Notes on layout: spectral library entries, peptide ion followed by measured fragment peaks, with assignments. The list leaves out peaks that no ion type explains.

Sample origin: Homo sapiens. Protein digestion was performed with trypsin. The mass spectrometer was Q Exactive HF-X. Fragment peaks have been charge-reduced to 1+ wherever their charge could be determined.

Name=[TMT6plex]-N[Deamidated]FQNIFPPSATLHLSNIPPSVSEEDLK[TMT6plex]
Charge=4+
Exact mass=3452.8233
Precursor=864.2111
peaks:
    101.071   76 = Imm-Q
    102.055   97 = Imm-E
    110.071   502 = Imm-H
    120.081   544 = Imm-F
    217.082   86 = int SE
    230.170   841 = cleaved tag
    264.134   85 = int PPS-H2O
    282.143   114 = int PPS
    345.197   265 = b1
    376.275   1000 = y1
    381.213   78 = int PPSV
    489.360   396 = y2
    492.268   123 = b2
    604.387   315 = y3
    620.323   134 = b3
    733.427   300 = y4
    734.368   513 = b4
    819.453   91 = a5
    847.449   583 = b5
    862.469   91 = y5
    994.519   561 = b6
    1232.655   109 = y9
    1329.710   613 = y10
    1897.998   283 = b15
    1994.027   75 = b16-H2O
    2012.038   240 = b16
    2125.118   141 = b17
Estimated confidence: almost certain, 99%

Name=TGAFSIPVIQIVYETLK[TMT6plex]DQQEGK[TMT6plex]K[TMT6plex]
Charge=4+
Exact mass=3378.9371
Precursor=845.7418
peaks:
    101.071   53 = Imm-Q
    120.081   342 = Imm-F
    159.076   272 = b2
    212.103   53 = b3-H2O
    230.113   381 = b3
    230.170   376 = cleaved tag
    298.176   99 = int SIP
    310.212   208 = int IPV
    341.218   57 = int VIQ
    355.234   85 = int IQI
    376.275   243 = y1
    438.271   348 = int PVIQ
    446.203   98 = b5-H2O
    551.355   177 = int PVIQI
    650.423   67 = int PVIQIV
    790.555   77 = y3
    881.047   50 = y9++
    1175.712   239 = y6
    1647.993   140 = y8
    1862.127   190 = y10
    1991.171   263 = y11
    2154.236   756 = y12
    2253.304   1000 = y13
    2366.390   577 = y14
    2607.533   423 = y16
Estimated confidence: almost certain, 99%

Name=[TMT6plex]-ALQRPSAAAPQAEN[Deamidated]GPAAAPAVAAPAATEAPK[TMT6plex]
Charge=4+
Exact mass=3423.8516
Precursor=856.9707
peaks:
    141.102   186 = int AP-CO
    169.097   431 = int AP
    226.119   56 = int PQ
    230.170   256 = cleaved tag
    240.134   256 = int AAP
    268.166   188 = int PAV
    297.156   31 = int APQ
    311.171   73 = int AAAP
    339.203   145 = int APAV
    341.182   45 = int PAAT
    376.275   251 = y1
    410.240   69 = int PAVAA
    473.329   956 = y2
    541.261   37 = int PAATEA
    544.365   351 = y3
    673.409   112 = y4
    774.456   159 = y5
    845.492   46 = y6
    846.497   48 = y6 isotope
    953.014   57 = y19++
    1013.583   568 = y8
    1084.617   33 = y9
    1095.646   341 = b9
    1320.759   316 = b11
    1391.795   350 = b12
    1520.839   381 = b13
    1635.864   1000 = b14
    1674.871   128 = b15-H2O
    1692.886   789 = b15
    1843.965   50 = b17-NH3
    1860.977   414 = b17
    1913.999   46 = b18-H2O
    1932.015   514 = b18
    2003.050   870 = b19
    2171.134   138 = b21
Estimated confidence: almost certain, 98%